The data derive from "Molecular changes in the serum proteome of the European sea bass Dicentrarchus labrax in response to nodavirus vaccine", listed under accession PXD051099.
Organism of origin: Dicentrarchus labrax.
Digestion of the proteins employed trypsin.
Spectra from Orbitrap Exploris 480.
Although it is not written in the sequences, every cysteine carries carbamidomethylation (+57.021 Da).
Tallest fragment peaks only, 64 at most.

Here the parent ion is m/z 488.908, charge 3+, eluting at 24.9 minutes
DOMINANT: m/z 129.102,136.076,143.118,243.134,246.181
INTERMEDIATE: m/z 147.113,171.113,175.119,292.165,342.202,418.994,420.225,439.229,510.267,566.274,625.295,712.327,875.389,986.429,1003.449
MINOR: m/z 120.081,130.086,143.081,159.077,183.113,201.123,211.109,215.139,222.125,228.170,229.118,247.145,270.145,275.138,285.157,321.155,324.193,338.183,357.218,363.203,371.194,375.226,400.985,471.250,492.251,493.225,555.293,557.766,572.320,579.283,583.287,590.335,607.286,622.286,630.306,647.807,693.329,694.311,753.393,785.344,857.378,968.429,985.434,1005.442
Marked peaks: y1 (175.119) | y2 (338.183) | y3 (439.229) | y4 (510.267) | y5 (625.295) | y6 (712.327) | y7 (875.389) | y8 (1003.449) | y9^2 (566.274) | y10^2 (647.807) | b2 (171.113) | b5 (590.335) | b6 (753.393) | y2-NH3 (321.155) | y5-H2O (607.286) | y6-H2O (694.311) | y7-H2O (857.378) | y8-H2O (985.434) | y8-NH3 (986.429) | y8-H2O^2 (493.225) | y9-NH3^2 (557.766) | b5-H2O (572.320) | a2 (143.118) | int YK (292.165) | int YKQ (420.225) | int YKQY (583.287) | imm(Y) (136.076)
What it could be:
1) AVYKQYSDATYR (firm)
PTMs: none; Intensity explained: 54%; Bond coverage: 10 of 11; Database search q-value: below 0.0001